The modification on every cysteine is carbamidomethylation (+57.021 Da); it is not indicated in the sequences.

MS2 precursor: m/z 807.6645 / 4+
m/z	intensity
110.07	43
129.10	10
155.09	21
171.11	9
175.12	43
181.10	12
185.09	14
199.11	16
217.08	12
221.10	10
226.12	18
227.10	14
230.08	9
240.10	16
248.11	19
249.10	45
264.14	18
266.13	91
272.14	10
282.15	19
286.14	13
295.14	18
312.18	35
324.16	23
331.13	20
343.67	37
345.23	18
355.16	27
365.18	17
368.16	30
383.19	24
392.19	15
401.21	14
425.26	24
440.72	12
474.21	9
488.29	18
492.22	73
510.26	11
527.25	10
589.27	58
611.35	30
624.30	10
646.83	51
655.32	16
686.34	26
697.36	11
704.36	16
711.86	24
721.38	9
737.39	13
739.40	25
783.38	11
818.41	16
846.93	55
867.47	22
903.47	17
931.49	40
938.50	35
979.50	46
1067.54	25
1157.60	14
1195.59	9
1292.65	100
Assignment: HQPEPPPPVTDNLLPTTTPQEAQQWLHR, 99%
Formula: C144H219N41O44
Explained intensity: 82%
Order not shown by the fragments: H1-Q2, P3-E4, T10-D11, P15-T17, P19-Q20
Assignments: 175.12 is y1 | 312.18 is y2 | 425.26 is y3 | 611.35 is y4 | 739.40 is y5 | 867.47 is y6 | 938.50 is y7 | 1067.54 is y8 | 1292.65 is y10 | 646.83 is y10^2+ | 697.36 is y11^2+ | 846.93 is y14^2+ | 903.47 is y15^2+ | 266.13 is b2 | 492.22 is b4 | 589.27 is b5 | 295.14 is b5^2+ | 686.34 is b6 | 343.67 is b6^2+ | 783.38 is b7 | 392.19 is b7^2+ | 440.72 is b8^2+ | 979.50 is b9 | 1195.59 is b11 | 655.32 is b12^2+ | 711.86 is b13^2+ | 248.11 is b2-H2O | 249.10 is b2-NH3 | 474.21 is b4-H2O | 286.14 is b5-H2O^2+ | 383.19 is b7-H2O^2+ | 171.11 is internal PT-CO | 181.10 is internal PT-H2O | 199.11 is internal PT | 217.08 is internal TD | 226.12 is internal QP | 227.10 is internal PE | 230.08 is internal DN | 324.16 is internal PEP | 331.13 is internal TDN | 355.16 is internal QPE | 401.21 is internal PTTT | 488.29 is internal PPPPV | 510.26 is internal PPVTD | 527.25 is internal PVTDN | 624.30 is internal PPVTDN | 110.07 is immonium H

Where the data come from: Taxonomy: Homo sapiens. Fragmentation by HCD.